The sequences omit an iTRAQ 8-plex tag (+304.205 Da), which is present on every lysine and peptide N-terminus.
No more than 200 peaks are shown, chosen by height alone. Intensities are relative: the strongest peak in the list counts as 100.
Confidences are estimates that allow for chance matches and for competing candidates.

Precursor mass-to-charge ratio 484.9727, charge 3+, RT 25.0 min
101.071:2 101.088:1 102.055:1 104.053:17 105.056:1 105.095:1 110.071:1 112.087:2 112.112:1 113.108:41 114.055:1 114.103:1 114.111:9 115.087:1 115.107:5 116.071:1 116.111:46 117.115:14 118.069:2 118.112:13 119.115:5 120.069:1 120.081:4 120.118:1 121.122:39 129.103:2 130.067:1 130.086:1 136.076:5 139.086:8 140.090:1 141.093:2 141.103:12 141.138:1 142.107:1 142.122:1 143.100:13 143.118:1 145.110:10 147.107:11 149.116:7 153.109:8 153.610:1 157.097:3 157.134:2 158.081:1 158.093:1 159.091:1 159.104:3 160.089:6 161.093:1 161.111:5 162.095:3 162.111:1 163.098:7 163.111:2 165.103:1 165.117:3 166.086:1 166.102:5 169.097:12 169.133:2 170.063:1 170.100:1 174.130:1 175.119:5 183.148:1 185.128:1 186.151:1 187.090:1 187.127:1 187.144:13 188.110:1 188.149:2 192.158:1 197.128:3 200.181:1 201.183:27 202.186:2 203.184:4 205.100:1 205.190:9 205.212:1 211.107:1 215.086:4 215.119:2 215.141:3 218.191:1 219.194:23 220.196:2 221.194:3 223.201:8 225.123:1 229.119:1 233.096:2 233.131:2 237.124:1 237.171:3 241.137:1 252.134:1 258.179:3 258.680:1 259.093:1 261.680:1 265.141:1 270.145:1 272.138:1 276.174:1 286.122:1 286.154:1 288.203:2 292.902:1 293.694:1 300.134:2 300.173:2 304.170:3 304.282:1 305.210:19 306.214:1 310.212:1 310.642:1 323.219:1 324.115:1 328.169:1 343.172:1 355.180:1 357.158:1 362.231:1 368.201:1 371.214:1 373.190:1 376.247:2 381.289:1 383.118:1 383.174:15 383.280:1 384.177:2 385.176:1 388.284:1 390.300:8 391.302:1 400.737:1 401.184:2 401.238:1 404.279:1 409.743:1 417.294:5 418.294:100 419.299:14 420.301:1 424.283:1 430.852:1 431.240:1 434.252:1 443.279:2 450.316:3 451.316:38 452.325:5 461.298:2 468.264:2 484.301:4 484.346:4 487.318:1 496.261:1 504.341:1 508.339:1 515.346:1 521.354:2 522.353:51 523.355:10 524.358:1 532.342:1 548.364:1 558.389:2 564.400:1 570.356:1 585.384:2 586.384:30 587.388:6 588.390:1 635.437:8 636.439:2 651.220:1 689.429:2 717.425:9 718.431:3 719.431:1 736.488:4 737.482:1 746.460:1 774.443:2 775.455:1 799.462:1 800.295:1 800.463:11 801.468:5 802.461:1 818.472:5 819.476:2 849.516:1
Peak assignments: {"418.294": "b1", "522.353": "y2", "116.111": "reporter ion", "113.108": "reporter ion", "121.122": "reporter ion", "451.316": "y1", "586.384": "b3", "305.210": "tag ion", "104.053": "imm(M)", "117.115": "reporter ion", "419.299": "b1 isotope", "118.112": "reporter ion", "141.103": "PA-28 internal", "169.097": "PA internal", "800.463": "b5-18", "523.355": "y2 isotope", "717.425": "b4", "114.111": "reporter ion", "390.300": "a1", "635.437": "y3", "587.388": "b3 isotope", "818.472": "b5", "119.115": "reporter ion", "115.107": "reporter ion", "801.468": "b5-18 isotope", "736.488": "y4", "215.086": "MT-18 internal", "718.431": "b4 isotope", "819.476": "b5 isotope", "558.389": "a3", "157.134": "IA-28 internal", "401.184": "PAMT internal", "233.096": "MT internal", "300.134": "PAM internal", "636.439": "y3 isotope", "689.429": "a4", "120.118": "reporter ion", "185.128": "IA internal", "205.100": "MT-28 internal", "524.358": "y2 2nd isotope", "515.346": "b2", "504.341": "y2-18", "588.390": "b3 2nd isotope", "420.301": "b1 2nd isotope", "306.214": "tag ion isotope", "719.431": "b4 2nd isotope", "391.302": "a1 isotope", "105.056": "imm(M) isotope", "142.107": "PA-28 internal isotope", "261.680": "y2^2", "170.100": "PA internal isotope", "114.103": "reporter ion", "849.516": "y5-18"}
Peptide matches:
  IPAMTIAK (99%)
Error: -2.2 ppm | Share of listed intensity explained: 62% | Observed mass: 1451.896 Da

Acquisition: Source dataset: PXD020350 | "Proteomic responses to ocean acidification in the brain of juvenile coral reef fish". Species sampled: Acanthochromis polyacanthus. Sample conditions: material: whole brain; time: juvenile, 5 weeks old; extract: protein, tryptic peptides, SCX fractionated; mixed channels: control and elevated CO2 (short-term, long-term, inter-generational) for sensitive and tolerant parental phenotypes. The digesting enzyme was trypsin. These spectra were measured on Q Exactive HF.